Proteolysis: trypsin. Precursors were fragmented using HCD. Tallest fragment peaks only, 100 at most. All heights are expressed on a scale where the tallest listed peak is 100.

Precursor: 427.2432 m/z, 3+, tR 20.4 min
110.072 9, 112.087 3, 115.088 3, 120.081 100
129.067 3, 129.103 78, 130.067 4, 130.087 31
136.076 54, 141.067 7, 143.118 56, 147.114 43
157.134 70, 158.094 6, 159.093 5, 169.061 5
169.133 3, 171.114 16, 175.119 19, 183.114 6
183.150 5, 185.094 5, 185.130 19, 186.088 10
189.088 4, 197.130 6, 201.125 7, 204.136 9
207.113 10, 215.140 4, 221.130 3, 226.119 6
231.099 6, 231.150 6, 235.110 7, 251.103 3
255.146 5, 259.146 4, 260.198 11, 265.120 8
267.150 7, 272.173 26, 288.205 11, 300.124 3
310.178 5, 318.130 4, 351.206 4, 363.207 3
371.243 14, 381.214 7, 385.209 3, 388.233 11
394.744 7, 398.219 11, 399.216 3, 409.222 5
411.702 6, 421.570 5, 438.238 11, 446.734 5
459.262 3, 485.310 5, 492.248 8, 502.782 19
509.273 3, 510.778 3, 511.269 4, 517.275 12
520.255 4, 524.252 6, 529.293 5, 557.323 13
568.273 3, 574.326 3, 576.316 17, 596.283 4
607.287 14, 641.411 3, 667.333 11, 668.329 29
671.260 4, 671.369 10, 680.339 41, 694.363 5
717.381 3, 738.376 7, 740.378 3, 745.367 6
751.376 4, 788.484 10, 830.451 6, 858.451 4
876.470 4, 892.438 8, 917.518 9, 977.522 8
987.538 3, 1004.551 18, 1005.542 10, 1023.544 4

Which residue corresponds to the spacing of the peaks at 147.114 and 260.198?
Observed difference: 113.084. Matching residue: leucine or isoleucine (L/I). Residue mass: 113.084.

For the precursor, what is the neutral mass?
Evaluating 3 × (m/z − 1.00728) gives 1278.708 Da.

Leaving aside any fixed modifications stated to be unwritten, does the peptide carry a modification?
No reportable modification.

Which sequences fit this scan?
KFSEFRPQLK 0.99

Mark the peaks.
R-NH3 immonium	112.087
F immonium	120.081
y1-H2O	129.103
y1-NH3	130.087
y1	147.114
b2-NH3	259.146
y2	260.198
b3	363.207
y6++	394.744
prec-NH3+++	421.570
b7++	446.734
y7++	459.262
y4	485.310
b4	492.248
y8++	502.782
internal SEFR	520.255
internal FRPQ	529.293
y9++	576.316
y5	641.411
y6	788.484
y7	917.518
y8-NH3	987.538
y8	1004.551

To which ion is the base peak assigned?
The identity of the m/z 120.081 peak is F immonium: the immonium ion of phenylalanine.

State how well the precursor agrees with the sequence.
The calculated m/z comes out at 427.2434, for an error of -0.5 ppm.

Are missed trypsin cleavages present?
1 altogether: after K1.